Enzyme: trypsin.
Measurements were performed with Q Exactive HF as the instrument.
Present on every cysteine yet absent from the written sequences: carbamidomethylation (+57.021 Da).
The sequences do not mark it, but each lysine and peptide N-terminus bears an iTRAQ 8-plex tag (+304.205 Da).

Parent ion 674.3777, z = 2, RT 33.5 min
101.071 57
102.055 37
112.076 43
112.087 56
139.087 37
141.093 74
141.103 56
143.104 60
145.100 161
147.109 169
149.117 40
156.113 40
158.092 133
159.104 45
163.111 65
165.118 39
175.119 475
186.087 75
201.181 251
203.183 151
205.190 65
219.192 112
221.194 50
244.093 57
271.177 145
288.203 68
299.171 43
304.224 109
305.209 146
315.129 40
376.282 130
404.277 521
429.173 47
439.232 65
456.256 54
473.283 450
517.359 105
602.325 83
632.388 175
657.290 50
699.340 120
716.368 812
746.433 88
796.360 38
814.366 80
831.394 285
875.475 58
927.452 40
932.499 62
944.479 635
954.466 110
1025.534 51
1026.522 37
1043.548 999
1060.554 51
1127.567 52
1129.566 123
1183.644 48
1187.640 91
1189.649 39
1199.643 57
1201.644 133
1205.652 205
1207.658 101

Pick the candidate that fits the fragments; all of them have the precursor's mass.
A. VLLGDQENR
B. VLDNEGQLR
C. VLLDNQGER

Option B, VLDNEGQLR.

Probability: 0.99
Explained peaks:
y1	175.12
y2	288.20
y4	473.28
y5	602.33
y6	716.37
y7	831.39
y8	944.48
b1	404.28
b2	517.36
b3	632.39
b4	746.43
b5	875.48
b6	932.50
b7	1060.55
y1-NH3	158.09
y2-NH3	271.18
y4-NH3	456.26
y6-NH3	699.34
y7-NH3	814.37
y8-NH3	927.45
a1	376.28
int. GQ	186.09
int. NE	244.09
int. GQL	299.17
int. EGQ	315.13
int. NEGQ	429.17
Imm-Q	101.07
Imm-E	102.06
Imm-R-NH3	112.09